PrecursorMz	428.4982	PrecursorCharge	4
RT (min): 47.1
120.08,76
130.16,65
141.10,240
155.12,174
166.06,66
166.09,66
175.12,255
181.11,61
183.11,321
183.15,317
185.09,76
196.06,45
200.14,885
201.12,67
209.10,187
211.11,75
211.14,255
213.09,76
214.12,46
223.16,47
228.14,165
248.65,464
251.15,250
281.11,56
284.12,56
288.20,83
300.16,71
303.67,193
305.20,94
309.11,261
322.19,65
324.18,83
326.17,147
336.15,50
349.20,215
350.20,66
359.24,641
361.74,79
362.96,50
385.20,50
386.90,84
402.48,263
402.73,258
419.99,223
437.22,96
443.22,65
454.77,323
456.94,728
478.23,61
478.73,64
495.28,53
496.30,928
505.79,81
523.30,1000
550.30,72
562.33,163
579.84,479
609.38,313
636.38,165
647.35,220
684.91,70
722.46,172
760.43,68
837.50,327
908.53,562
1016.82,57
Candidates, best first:
* NLDPLLHADILHALR, 0.99
Mods: none; Calculated mass: 1709.9577 Da; Share of listed intensity explained: 75%; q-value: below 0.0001; Precursor neutral mass: 1709.964 Da; Order not shown by the fragments: N1-L2
Ions assigned: {"y(1)": 175.12, "int(HA-CO)": 181.11, "int(PL-CO)": 183.15, "int(DP-CO)": 185.09, "a(2)": 200.14, "int(HA)": 209.10, "b(2)-NH3": 211.11, "int(PL)": 211.14, "int(DP)": 213.09, "int(LH-CO)": 223.16, "b(2)": 228.14, "y(4)²⁺": 248.65, "int(LH)": 251.15, "y(2)": 288.20, "int(ADI)": 300.16, "y(5)²⁺": 305.20, "int(LHA)": 322.19, "int(LDP)": 326.17, "y(9)³⁺": 349.20, "y(3)": 359.24, "y(6)²⁺": 361.74, "y(10)³⁺": 386.90, "int(LHAD)": 437.22, "y(8)²⁺": 454.77, "y(12)³⁺": 456.94, "y(13)³⁺": 495.28, "y(4)": 496.30, "y(9)²⁺": 523.30, "y(10)²⁺": 579.84, "y(5)": 609.38, "y(11)²⁺": 636.38, "int(PLLHAD)": 647.35, "y(12)²⁺": 684.91, "y(6)": 722.46, "y(7)": 837.50, "y(8)": 908.53}

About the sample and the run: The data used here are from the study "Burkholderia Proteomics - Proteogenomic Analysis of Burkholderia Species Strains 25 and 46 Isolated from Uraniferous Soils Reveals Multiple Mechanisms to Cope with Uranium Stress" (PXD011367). The sample was taken from Burkholderia sp. H5.7(2011). Recorded for this sample: strain: SRS-46; genome: SAMN08567954; material: cells; treatment: untreated (no uranium); dose: 0 µM uranium; time: 1 day; medium: 4 M medium with 0.04% yeast extract. Proteins were proteolysed with trypsin. The mass spectrometer used for acquisition was Q Exactive.